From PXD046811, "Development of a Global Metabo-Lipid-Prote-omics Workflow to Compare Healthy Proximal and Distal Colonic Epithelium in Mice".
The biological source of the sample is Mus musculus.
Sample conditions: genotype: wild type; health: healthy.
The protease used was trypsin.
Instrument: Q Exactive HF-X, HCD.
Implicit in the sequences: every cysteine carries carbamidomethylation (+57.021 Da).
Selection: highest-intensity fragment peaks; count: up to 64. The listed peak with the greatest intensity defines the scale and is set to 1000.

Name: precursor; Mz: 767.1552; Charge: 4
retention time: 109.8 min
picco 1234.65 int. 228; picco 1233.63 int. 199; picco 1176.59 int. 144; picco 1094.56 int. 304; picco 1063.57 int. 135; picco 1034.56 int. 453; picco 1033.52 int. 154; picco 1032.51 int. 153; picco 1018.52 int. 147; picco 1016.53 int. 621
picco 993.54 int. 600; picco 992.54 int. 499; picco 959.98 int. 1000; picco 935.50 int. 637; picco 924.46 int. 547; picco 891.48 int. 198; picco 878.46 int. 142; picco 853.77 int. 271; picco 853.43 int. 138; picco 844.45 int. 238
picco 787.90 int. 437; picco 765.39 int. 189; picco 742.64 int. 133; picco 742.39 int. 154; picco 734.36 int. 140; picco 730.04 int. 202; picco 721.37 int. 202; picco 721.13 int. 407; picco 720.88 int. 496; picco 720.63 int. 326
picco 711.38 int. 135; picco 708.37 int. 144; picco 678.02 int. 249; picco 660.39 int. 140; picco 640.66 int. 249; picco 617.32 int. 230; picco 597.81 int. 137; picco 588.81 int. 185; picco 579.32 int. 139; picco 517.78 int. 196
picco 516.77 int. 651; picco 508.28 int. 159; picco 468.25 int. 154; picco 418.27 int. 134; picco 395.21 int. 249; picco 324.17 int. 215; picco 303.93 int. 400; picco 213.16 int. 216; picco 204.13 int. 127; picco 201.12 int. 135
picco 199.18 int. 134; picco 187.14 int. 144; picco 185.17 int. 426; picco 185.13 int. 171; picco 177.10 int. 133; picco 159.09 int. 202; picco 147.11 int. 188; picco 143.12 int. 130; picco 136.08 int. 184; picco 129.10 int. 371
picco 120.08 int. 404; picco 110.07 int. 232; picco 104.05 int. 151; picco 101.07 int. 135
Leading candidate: VSHALAEGLGVIACIGEKLDEREAGITEK
Confidence in the match: confident, 99%
Modified residues: only the fixed ones
Chemical formula: C131H221N37O45S
Theoretical neutral mass: 3064.5863 Da
Protein match: Triosephosphate isomerase (Tpi1, P17751)
Position in protein: 114-142
Measured neutral mass: 3064.592 Da
Order not fixed by the main ion series: G16-D20, E21-E28
Fragment ions: {"H immonium": 110.07, "y1-H2O+": 129.10, "y1+": 147.11, "internal-AL": 185.13, "internal-VI-CO": 185.17, "internal-VI": 213.16, "b3+": 324.17, "b4+": 395.21, "b10++": 468.25, "b5+": 508.28, "y9++": 516.77, "b11++": 517.78, "b6+": 579.32, "y18+++": 678.02, "b7+": 708.37, "y27++++": 720.63, "y27++++ 13C": 720.88, "y27++++ 13C2": 721.13, "y20+++": 730.04, "y28++++": 742.39, "y28++++ 13C": 742.64, "b8+": 765.39, "y14++": 787.90, "y15++": 844.45, "y24+++": 853.43, "y24+++ 13C": 853.77, "b9+": 878.46, "y16++": 924.46, "b10+": 935.50, "y17++": 959.98, "y18++": 1016.53, "b11+": 1034.56, "y20++": 1094.56}